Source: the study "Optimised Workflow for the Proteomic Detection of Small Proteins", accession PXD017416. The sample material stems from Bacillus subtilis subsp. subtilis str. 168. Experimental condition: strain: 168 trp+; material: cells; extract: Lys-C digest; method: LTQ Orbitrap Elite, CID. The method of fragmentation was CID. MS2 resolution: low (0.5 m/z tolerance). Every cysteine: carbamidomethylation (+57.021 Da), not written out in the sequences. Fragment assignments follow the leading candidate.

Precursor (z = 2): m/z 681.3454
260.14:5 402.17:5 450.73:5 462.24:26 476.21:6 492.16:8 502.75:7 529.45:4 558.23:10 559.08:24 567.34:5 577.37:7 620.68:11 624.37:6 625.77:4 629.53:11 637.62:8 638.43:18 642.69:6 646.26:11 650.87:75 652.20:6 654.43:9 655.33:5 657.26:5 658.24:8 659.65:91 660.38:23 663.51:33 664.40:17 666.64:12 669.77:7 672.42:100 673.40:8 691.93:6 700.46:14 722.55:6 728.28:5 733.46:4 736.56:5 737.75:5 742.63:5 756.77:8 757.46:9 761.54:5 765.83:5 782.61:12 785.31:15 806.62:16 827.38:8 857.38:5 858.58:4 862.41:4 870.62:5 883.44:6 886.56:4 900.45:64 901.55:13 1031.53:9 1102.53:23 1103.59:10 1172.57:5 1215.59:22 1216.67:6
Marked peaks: no ion series assigned
Possible peptides: unidentified
Measured neutral mass: 1360.676 Da